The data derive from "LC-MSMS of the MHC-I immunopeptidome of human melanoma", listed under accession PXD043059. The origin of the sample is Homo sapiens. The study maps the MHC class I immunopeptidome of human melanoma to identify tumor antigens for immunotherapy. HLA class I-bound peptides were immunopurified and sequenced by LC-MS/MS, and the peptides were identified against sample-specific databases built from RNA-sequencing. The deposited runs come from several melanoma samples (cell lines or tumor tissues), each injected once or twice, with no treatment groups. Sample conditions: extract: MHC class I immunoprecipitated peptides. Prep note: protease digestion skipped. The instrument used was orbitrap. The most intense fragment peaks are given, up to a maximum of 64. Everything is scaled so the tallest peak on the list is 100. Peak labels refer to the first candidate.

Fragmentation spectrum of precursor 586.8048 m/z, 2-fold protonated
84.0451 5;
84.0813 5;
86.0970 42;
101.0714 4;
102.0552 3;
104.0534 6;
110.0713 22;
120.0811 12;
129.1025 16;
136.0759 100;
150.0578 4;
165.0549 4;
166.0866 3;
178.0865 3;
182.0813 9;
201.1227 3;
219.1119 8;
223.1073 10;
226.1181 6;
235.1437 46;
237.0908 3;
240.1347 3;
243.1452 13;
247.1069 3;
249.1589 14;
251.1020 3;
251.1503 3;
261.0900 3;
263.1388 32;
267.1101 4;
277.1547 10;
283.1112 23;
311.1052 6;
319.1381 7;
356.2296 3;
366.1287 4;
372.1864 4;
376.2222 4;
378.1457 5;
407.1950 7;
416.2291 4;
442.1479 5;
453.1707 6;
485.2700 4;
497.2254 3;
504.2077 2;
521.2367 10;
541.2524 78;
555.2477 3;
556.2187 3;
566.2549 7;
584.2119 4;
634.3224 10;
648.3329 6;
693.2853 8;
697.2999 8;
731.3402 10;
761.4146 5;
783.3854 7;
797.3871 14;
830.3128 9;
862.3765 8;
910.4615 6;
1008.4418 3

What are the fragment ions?
150.0578	y1
407.1950	y3
521.2367	y4
634.3224	y5
797.3871	y6
910.4615	y7
263.1388	b2
376.2222	b3
261.0900	y2-18
504.2077	y4-17
235.1437	a2
243.1452	int. NK
249.1589	int. YI-28
277.1547	int. YI
356.2296	int. INK
372.1864	int. NKE
485.2700	int. INKE
84.0451	imm(E-18)
84.0813	imm(K-17)
86.0970	imm(L/I)
102.0552	imm(E)
104.0534	imm(M)
136.0759	imm(Y)

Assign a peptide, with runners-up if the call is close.
VYIYINKEM
How sure: 99%

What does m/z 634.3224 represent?
m/z 634.3224 = y5; the last 5 residues (INKEM), charge 1+.

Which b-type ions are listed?
b2 and b3.